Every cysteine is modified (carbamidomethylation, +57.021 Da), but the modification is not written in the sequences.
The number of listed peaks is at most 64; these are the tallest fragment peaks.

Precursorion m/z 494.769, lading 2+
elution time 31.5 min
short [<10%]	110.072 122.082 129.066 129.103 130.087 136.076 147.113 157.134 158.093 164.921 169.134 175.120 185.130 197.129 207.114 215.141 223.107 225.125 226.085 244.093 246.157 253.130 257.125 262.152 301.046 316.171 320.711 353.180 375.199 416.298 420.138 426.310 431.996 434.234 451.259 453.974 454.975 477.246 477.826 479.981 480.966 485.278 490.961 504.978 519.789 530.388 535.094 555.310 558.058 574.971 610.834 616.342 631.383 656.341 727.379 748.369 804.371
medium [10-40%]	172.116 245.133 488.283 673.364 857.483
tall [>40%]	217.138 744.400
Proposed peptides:
1. MLAGQLEAR	firm, 99%
Modified residues: none
Formula: C41H73N13O13S
Monoisotopic mass: 987.5172 Da
Explained intensity: 70%
Protein: T-complex protein 10A homolog 1 (TCP10L, Q8TDR4)
Protein positions: 1-9
Organism: Homo sapiens
Annotated peaks: 129.066 is internal-AG, 157.134 is internal-LA-CO, 158.093 is y(1)-NH3, 175.120 is y(1), 185.130 is internal-LA, 217.138 is a(2), 245.133 is b(2), 246.157 is y(2), 257.125 is internal-AGQ, 316.171 is b(3), 375.199 is y(3), 488.283 is y(4), 616.342 is y(5), 656.341 is y(6)-NH3, 673.364 is y(6), 727.379 is y(7)-NH3, 744.400 is y(7), 857.483 is y(8)

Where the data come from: Sampled organism(s): Homo sapiens. Digestion of the proteins employed trypsin. Fragmentation used: HCD.